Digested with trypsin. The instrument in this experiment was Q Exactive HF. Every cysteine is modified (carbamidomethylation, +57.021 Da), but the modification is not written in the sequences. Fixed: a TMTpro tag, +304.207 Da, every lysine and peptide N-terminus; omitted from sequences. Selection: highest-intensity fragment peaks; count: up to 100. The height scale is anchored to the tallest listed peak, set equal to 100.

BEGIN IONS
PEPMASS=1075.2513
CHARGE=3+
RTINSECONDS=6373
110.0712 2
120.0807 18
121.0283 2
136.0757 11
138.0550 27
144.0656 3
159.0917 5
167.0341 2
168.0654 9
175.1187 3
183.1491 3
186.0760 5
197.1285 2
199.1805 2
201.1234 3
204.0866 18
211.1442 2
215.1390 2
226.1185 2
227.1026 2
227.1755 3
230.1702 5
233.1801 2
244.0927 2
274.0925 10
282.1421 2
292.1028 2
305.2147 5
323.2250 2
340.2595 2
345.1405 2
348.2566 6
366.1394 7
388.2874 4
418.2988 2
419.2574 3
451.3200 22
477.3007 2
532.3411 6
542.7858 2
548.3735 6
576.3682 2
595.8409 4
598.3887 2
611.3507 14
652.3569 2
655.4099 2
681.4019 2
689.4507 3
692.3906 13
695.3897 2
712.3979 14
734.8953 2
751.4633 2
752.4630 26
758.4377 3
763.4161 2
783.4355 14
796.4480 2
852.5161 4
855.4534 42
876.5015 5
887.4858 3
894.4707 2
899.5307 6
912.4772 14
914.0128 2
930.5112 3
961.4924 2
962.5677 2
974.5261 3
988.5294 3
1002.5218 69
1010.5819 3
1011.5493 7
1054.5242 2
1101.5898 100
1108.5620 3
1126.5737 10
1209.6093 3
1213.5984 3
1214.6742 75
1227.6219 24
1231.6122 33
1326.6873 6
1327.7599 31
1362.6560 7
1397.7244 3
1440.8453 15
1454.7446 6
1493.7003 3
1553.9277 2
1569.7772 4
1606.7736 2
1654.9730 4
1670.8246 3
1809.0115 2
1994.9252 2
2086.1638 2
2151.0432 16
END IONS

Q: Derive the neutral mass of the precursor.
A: 3222.732 Da. Working: subtract the proton mass 1.00728 from the m/z, then multiply by 3.

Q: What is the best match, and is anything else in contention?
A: TASQYFVLLLLTDGAVTDVEATCK [high]

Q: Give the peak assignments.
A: 1101.5898 b7+, 1214.6742 b8+, 1002.5218 b6+, 855.4534 b5+, 1327.7599 b9+, 1227.6219 y8+, 451.3200 y1+, 120.0807 imm F, 1440.8453 b10+, 783.4355 y4+, 611.3507 y2+, 712.3979 y3+, 912.4772 y5+, 692.3906 b4+, 136.0757 imm Y, 1126.5737 y7+, 1011.5493 y6+, 1326.6873 y9+, 1454.7446 y11+, 305.2147 whole tag, 1569.7772 y12+, 1654.9730 b12+, 227.1755 int. LL, 974.5261 a6+, 1108.5620 y7-H2O+, 1670.8246 y13+, 201.1234 int. VT, 1209.6093 y8-H2O+, 1397.7244 y10+, 345.1405 int. TDGA, 1809.0115 b14-H2O+, 244.0927 int. DGA, 1553.9277 b11+, 199.1805 int. LL-CO, 477.3007 b2+, 215.1390 int. LT, 197.1285 int. LT-H2O, 340.2595 int. LLL, 894.4707 y5-H2O+

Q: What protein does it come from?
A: Copine-1 (Cpne1, D4A1R8), residues 409 to 432.

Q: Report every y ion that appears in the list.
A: y1, y2, y3, y4, y5, y6, y7, y8, y9, y10, y11, y12 and y13.